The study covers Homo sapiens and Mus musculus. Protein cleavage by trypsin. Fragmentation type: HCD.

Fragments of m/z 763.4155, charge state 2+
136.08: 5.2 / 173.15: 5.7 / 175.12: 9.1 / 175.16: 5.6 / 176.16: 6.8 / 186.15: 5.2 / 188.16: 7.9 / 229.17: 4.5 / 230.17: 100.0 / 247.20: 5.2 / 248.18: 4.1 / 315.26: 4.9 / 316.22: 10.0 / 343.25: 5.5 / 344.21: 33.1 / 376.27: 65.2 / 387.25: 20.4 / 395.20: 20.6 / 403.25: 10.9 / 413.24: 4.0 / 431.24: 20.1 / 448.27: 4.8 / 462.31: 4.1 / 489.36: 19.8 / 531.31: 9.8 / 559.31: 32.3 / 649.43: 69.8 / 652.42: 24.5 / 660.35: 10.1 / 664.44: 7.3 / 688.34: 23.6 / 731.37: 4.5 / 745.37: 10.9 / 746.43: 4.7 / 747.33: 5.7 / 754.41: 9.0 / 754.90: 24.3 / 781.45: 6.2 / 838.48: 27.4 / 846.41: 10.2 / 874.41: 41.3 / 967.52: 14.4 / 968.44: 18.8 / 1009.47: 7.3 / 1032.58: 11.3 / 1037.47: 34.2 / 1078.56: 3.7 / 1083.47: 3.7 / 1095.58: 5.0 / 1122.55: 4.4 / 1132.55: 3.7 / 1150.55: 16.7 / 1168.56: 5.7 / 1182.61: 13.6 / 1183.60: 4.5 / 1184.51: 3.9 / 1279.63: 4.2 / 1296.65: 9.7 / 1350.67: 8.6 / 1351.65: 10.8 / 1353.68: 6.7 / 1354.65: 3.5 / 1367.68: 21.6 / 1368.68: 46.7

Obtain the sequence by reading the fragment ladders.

For precursor m/z 763.4155 and charge 2+: neutral mass 1524.816 Da.

y series from the C-terminal end, starting value H2O + H+ (19.018):
y1 376.27: +357.25 = K(+229.16)
y2 489.36: +113.09 = L/I
y3 652.42: +163.06 = Y
y4 781.45: +129.03 = E
y5 838.48: +57.03 = G
y6 967.52: +129.04 = E
y7 1095.58: +128.06 = Q
y8 1182.61: +87.03 = S
Interval from the last y ion to the full peptide (MH+): 343.21 = N with the terminal +229.16

b series (read from the N-terminus; start 1.007, a proton):
b1 344.21: +343.20 = N with the terminal +229.16
b2 431.24: +87.03 = S
b4 688.34: +257.10 = a gap consistent with A + W, or C(+57.02) + P, or E + Q
b5 745.37: +57.03 = G
b6 874.41: +129.04 = E
b7 1037.47: +163.06 = Y
b8 1150.55: +113.08 = L/I
The last b ion falls 357.26 short of MH+ minus water, which corresponds to K(+229.16)

The peptide that matches is [TMT6plex]-NSQEGEYIK[TMT6plex], with a calculated mass of 1524.819 Da. Telling L from I takes more than these masses.

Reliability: 0.99
Explained peaks:
ion	m/z
immonium Y	136.08
intact tag	230.17
a1	316.22
b1	344.21
y1	376.27
a2	403.25
b2-H2O	413.24
b2	431.24
y2	489.36
a3	531.31
y3	652.42
a4	660.35
b4	688.34
b5	745.37
precursor-H2O++	754.41
precursor-NH3++	754.90
y4	781.45
y5	838.48
a6	846.41
b6	874.41
y6	967.52
a7	1009.47
b7	1037.47
y7-NH3	1078.56
y7	1095.58
b8-H2O	1132.55
b8	1150.55
y8	1182.61